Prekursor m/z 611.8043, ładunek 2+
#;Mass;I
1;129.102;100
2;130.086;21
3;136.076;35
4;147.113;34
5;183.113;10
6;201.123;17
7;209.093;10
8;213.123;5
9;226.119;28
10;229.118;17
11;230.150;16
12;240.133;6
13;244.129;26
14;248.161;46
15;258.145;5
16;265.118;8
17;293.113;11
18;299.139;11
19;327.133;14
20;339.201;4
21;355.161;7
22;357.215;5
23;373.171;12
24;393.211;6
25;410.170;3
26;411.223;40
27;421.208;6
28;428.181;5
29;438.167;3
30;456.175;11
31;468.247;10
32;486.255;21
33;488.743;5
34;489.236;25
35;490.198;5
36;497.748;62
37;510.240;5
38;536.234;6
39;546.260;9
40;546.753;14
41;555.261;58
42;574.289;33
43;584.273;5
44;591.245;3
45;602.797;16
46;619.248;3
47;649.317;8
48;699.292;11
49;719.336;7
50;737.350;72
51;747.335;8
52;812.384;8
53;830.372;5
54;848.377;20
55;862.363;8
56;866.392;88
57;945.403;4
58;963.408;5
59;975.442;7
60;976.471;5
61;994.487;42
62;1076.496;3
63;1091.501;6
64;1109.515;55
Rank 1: IDKEYYYTK
Match probability: 0.99
Also possible: none
PTMs: none; Chemical formula: C58H83N11O18; Precursor error: +1.9 ppm; Cleavages seen: 8 of 8; From protein: COP9 signalosome complex subunit 6 (COPS6, Q7L5N1); Organism: Homo sapiens; Precursor neutral mass: 1221.594 Da; Residues the ladder does not order: none
Peak identities:
ion	m/z
y1-H2O	129.102
y1-NH3	130.086
immonium Y	136.076
y1	147.113
a2	201.123
b2	229.118
y2-H2O	230.150
int(KE-H2O)	240.133
int(DK)	244.129
y2	248.161
int(KE)	258.145
int(YT)	265.118
int(EY)	293.113
int(YY-CO)	299.139
int(YY)	327.133
b3-H2O	339.201
int(DKE-H2O)	355.161
b3	357.215
int(DKE)	373.171
y3-H2O	393.211
int(YYT-H2O)	410.170
y3	411.223
int(KEY)	421.208
int(YYT)	428.181
int(EYY-H2O)	438.167
int(EYY)	456.175
b4-H2O	468.247
b4	486.255
y7-H2O++	488.743
y7-NH3++	489.236
int(YYY)	490.198
y7++	497.748
int(DKEY)	536.234
y8-H2O++	546.260
y8-NH3++	546.753
y8++	555.261
y4	574.289
int(KEYY)	584.273
int(YYYT)	591.245
prec-H2O++	602.797
b5	649.317
y5-H2O	719.336
y5	737.350
b6	812.384
y6-H2O	848.377
y6	866.392
b7	975.442
y7-H2O	976.471
y7	994.487
b8	1076.496
y8-H2O	1091.501
y8	1109.515

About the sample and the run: organism=Homo sapiens. Method used for fragmentation: HCD.